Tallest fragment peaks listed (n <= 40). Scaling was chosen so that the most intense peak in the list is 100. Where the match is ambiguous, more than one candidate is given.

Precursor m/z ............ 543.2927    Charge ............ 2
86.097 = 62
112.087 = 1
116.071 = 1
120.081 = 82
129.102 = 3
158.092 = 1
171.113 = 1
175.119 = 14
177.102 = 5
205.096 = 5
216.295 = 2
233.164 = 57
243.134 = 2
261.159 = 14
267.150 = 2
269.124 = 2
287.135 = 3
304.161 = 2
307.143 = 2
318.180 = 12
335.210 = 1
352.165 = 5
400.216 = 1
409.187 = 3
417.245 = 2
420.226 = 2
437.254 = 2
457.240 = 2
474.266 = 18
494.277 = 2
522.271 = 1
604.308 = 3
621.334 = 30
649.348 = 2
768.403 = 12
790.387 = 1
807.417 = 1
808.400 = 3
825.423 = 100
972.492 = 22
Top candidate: LFGFFGLER
Posterior probability: 99%
PTMs: none
Molecular formula: C54H76N12O12
Mass error: +0.3 ppm
Matched intensity: 95%
Cleavages seen: 8 of 8
Protein match: Large ribosomal subunit assembly factor BipA (typA, A0AAX1JZJ9)
Location: 259-267
Protein's organism: Streptococcus mutans
Neutral mass: 1084.571 Da
Residues whose order the peaks leave open: none
Labelled peaks:
- 175.119: y1
- 304.161: y2
- 417.245: y3
- 474.266: y4
- 621.334: y5
- 768.403: y6
- 825.423: y7
- 972.492: y8
- 261.159: b2
- 318.180: b3
- 158.092: y1-17
- 287.135: y2-17
- 400.216: y3-17
- 457.240: y4-17
- 604.308: y5-17
- 807.417: y7-18
- 808.400: y7-17
- 233.164: a2
- 171.113: int(GL)
- 177.102: int(FG-28)
- 205.096: int(FG)
- 243.134: int(LE)
- 352.165: int(FGF)
- 409.187: int(GFFG)
- 86.097: immonium L/I
- 112.087: immonium R-17
- 120.081: immonium F

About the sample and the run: Species sampled: Streptococcus mutans serotype C. Experimental condition: material: cytoplasmic membrane; medium: Terleckyj defined medium; genotype: wild type. Digestion: trypsin. Acquired on Q Exactive HF.